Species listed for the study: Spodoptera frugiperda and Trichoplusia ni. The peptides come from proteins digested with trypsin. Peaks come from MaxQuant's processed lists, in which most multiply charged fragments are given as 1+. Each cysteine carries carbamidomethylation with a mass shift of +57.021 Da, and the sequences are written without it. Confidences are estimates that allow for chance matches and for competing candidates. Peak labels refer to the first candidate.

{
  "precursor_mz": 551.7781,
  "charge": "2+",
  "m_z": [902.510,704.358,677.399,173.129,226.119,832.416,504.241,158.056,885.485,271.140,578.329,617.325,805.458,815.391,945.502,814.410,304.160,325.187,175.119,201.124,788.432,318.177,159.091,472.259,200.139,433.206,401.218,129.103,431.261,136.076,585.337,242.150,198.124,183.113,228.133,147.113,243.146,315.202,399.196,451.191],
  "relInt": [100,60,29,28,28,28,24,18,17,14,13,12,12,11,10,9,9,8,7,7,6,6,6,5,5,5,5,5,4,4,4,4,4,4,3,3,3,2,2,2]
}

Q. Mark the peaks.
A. 175.12 (y1 +R), 304.16 (y2 +E), 433.21 (y3 +E), 504.24 (y4 +A), 617.33 (y5 +I), 704.36 (y6 +S), 832.42 (y7 +Q), 945.50 (y8 +L), 158.06 (b1 +(+43.01)-N), 271.14 (b2 +L), 399.20 (b3 +Q), 814.41 (y7-H2O), 815.39 (y7-NH3), 243.15 (a2), 173.13 (internal-SI-CO), 183.11 (internal-SI-H2O), 201.12 (internal-SI), 242.15 (internal-LQ)

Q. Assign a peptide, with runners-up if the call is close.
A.
* (+43.01)-NLQSIAEER (0.90)

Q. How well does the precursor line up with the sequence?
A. Calc. m/z 551.7780, error +0.2 ppm.